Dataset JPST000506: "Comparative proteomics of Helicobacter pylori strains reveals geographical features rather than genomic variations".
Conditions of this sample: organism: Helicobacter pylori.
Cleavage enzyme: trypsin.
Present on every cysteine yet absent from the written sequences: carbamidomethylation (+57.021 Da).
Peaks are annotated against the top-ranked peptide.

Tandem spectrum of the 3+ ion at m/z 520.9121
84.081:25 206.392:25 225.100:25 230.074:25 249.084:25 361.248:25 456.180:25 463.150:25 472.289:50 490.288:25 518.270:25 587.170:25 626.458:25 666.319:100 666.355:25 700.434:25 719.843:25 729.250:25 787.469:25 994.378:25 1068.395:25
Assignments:
- imm(K-NH3), 84.081
- int HS, 225.100
- b2, 230.074
- y3, 361.248
- y4, 490.288
- y9-H2O++, 518.270
- y11++, 666.319
- y6, 700.434
- y7, 787.469
Possible identities:
- DNDYEHSPLEITK (very likely)
Theoretical neutral mass: 1559.7104 Da | Explained intensity: 48% | Backbone bonds with an ion: 5 of 12 | Measured neutral mass: 1559.714 Da | Order not shown by the fragments: D1-N2, D3-H6, P8-L9, I11-K13